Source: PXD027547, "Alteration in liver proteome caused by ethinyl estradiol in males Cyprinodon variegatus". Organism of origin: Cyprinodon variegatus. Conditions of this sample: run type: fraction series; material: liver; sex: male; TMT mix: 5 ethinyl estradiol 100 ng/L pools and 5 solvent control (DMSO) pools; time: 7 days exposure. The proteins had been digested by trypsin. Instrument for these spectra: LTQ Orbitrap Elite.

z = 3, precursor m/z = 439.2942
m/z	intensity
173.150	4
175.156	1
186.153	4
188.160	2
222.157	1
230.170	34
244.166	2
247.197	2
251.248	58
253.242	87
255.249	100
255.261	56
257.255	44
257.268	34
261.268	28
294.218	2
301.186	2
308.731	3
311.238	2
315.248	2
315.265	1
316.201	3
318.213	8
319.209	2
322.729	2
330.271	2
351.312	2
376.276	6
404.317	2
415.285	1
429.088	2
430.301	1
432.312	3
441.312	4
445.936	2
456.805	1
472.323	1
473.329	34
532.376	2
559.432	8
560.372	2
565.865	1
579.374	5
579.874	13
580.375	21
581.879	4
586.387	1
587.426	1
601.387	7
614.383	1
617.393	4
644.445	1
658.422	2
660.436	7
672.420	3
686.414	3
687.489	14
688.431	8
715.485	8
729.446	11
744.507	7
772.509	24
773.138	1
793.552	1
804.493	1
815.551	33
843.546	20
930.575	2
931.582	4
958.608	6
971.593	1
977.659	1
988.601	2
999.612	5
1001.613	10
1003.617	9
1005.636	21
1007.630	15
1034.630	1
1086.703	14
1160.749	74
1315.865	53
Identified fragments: 376.276 is y1, 473.329 is y2, 601.387 is y4, 672.420 is y5, 729.446 is y6, 587.426 is b1, 294.218 is b1^2, 644.445 is b2, 322.729 is b2^2, 715.485 is b3, 772.509 is b4, 843.546 is b5, 559.432 is a1, 687.489 is a3, 815.551 is a5, 1315.865 is parent, 230.170 is cleaved tag
Candidate sequences:
* (tmt)-K(tmt)GAGAPK(tmt): 90%
Modifications: a TMT 6/10/11-plex tag on the N-terminus, a TMT 6/10/11-plex tag on K1 and a TMT 6/10/11-plex tag on K7; Calculated mass: 1314.8592 Da; Error: +1.2 ppm; Intensity explained: 27%; Bonds covered: 6 of 6; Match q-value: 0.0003; Source protein: Dihydrolipoyllysine-residue succinyltransferase component of 2-oxoglutarate dehydrogenase complex, mitochondrial (A0A3Q2DIG8); Protein positions: 145-151; Taxon: Cyprinodon variegatus; Measured neutral mass: 1314.861 Da; Order not shown by the fragments: none